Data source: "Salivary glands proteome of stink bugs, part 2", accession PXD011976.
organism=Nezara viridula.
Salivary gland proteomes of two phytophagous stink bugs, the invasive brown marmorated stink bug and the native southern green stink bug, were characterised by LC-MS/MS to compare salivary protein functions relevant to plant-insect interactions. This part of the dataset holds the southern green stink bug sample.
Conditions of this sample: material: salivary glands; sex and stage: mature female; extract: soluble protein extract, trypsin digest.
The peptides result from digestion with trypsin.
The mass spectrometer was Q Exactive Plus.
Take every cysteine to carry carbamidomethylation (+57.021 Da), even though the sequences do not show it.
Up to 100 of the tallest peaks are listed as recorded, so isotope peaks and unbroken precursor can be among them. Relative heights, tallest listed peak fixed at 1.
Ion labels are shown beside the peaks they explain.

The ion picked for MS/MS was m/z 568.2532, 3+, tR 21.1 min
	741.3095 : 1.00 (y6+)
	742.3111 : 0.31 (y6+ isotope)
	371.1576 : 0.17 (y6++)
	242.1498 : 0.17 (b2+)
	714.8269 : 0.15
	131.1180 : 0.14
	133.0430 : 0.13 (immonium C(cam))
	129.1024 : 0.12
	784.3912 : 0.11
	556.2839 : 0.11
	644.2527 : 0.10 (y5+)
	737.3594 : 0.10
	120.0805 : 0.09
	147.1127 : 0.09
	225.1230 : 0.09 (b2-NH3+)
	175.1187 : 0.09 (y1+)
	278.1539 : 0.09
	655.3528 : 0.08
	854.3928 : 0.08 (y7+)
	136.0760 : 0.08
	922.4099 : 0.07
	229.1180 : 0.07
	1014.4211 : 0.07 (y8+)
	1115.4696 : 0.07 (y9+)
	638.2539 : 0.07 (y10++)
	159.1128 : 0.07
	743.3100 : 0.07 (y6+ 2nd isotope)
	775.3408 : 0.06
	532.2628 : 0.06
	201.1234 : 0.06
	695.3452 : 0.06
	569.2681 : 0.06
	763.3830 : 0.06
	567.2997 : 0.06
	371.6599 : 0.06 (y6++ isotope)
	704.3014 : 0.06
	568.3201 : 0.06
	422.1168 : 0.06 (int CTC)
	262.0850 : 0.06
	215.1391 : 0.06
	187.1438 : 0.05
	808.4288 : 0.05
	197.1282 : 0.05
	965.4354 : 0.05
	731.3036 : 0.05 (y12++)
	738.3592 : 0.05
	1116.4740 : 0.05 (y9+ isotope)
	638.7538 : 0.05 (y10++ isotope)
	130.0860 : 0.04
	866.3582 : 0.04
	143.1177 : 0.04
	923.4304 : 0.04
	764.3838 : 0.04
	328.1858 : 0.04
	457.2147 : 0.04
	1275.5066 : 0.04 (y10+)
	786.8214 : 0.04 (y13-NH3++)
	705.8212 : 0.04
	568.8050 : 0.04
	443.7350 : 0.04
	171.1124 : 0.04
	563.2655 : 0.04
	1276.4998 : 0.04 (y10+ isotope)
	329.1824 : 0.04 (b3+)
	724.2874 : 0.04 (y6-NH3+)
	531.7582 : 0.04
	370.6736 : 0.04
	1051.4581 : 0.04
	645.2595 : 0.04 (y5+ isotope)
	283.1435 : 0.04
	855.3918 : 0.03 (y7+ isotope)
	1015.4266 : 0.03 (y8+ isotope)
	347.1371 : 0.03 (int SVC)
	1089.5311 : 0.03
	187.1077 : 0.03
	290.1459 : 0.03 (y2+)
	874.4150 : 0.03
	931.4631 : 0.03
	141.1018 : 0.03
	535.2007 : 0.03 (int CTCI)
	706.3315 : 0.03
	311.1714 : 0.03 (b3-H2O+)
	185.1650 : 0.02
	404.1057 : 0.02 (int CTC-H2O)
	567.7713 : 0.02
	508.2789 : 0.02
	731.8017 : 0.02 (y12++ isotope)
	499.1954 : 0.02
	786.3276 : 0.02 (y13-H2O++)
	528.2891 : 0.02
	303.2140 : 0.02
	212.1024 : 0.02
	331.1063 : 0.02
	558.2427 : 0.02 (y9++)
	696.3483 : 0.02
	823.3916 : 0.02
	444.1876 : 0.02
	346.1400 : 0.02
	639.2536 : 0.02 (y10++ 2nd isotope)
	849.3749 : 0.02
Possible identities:
1. IQSVCTCIPGCHDR [0.99]
Modifications: only the fixed ones
Precursor error: -0.4 ppm
Bonds covered: 10 of 13
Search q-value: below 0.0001
Source protein: Tudor domain-containing protein (NEZAVI_LOCUS13113, A0A9P0HMD9)